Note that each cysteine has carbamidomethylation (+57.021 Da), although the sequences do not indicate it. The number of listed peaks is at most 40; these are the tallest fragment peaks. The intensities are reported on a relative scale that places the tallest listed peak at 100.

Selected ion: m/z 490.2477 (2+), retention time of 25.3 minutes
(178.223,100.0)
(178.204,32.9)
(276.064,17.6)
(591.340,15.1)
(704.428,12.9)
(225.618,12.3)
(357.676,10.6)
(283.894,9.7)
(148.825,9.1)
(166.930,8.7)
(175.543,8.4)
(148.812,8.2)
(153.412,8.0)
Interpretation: CDLTTK[+114.0429]K - 80% or CDLTTKK[+114.0429] - 5%
Too few site-determining ions to place the modification firmly.
Source protein: Ras-related protein Rab-1A (RAB1A, P62820)
Taxon: Homo sapiens
Annotation for the first candidate: 276.06 b2, 591.34 y4, 704.43 y5

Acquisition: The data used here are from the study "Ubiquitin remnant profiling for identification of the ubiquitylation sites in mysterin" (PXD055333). The sample was taken from Homo sapiens. Conditions of this sample: strain: HEK293T; material: cells; genotype: mysterin RZ finger mutant (H4509A) overexpression; extract: K-ε-GG ubiquitin remnant peptide enrichment. The proteins underwent trypsin digestion. Instrument and fragmentation method: Orbitrap Fusion Lumos, HCD.